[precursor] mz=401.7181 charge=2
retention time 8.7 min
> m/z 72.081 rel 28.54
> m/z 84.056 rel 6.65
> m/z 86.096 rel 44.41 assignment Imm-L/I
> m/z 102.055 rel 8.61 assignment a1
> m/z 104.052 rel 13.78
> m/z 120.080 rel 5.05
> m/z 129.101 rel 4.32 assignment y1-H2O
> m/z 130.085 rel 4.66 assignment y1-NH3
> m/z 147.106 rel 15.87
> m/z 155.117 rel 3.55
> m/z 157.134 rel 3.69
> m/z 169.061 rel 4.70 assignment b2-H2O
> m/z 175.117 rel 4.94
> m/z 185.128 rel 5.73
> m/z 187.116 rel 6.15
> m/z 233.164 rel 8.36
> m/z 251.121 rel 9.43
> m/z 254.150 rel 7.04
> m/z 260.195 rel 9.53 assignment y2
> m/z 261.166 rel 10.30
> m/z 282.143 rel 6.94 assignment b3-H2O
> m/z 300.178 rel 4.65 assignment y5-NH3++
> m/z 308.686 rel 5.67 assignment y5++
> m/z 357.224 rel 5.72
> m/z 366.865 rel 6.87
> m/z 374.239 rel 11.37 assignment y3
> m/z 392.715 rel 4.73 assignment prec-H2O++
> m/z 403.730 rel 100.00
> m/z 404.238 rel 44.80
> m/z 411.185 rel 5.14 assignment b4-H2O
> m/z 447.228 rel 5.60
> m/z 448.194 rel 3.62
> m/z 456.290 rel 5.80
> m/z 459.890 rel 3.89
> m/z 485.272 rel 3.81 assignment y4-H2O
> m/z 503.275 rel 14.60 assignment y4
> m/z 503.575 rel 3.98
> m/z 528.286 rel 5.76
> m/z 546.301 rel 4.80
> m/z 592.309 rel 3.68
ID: EGLENLK [near certain, 99%]
PTMs: none; Mass error: -2.0 ppm; Explained intensity: 29%; Bonds covered: 4 of 6; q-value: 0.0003; Source protein: MxaD protein (MEALZ_1491, G4SYJ3); Location: 175-181; Precursor neutral mass: 801.422 Da; Order not shown by the fragments: E1-G2, L6-K7

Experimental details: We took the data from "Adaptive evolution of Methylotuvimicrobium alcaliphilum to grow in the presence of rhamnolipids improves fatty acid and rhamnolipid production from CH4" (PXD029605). Taxon: Methylotuvimicrobium alcaliphilum 20Z. Sample details: material: cells; medium: Pi medium with methane. The digestion used trypsin. Mass spectrometer used: 6550 iFunnel Q-TOF LC/MS.